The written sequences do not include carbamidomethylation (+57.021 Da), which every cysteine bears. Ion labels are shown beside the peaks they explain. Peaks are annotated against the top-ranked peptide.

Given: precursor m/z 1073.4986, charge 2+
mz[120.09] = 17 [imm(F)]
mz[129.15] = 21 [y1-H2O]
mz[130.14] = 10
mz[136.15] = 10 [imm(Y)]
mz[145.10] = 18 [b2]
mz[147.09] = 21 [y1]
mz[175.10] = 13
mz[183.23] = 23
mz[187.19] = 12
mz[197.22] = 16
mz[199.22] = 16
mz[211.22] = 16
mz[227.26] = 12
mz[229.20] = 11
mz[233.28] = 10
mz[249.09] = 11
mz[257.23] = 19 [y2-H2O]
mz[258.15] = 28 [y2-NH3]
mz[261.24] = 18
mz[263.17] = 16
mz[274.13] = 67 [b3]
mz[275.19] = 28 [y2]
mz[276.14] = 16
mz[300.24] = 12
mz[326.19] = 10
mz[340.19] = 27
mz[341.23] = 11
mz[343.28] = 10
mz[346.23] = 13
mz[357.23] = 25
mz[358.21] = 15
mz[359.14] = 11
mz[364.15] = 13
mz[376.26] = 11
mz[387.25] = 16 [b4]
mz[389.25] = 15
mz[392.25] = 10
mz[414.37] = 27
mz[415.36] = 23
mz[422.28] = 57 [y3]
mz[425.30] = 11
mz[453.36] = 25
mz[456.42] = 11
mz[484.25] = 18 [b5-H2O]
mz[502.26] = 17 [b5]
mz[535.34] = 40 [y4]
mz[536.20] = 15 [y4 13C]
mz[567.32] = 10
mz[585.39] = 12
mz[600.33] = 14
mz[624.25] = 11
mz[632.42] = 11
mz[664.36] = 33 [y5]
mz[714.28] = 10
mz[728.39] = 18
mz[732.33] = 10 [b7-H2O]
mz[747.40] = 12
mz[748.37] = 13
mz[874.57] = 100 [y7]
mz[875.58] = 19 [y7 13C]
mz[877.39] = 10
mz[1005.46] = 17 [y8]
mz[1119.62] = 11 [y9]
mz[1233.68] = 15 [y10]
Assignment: SGEIDM(ox)TYNNMPIELFQK
Estimated probability: 99%
Close rivals: none in contention
Elemental formula: C93H144N22O32S2
Theoretical neutral mass: 2144.9758 Da
Precursor error: +3.2 ppm
Explained intensity: 50%
Cleavages seen: 13 of 17
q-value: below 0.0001
Measured neutral mass: 2144.983 Da
Order not shown by the fragments: S1-G2, M6-Y8, P12-I13

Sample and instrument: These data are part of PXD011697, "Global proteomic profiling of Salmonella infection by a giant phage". The biological source of the sample is Salmonella phage SPN3US. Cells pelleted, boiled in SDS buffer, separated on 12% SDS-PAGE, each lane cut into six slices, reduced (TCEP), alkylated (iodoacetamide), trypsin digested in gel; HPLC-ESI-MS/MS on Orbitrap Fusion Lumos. Experimental condition: material: cells; medium: M9CA medium with glucose. Enzymatic digestion was performed using trypsin. The spectra were recorded on Orbitrap Fusion Lumos. The fragment scans are low resolution (about ±0.5 m/z).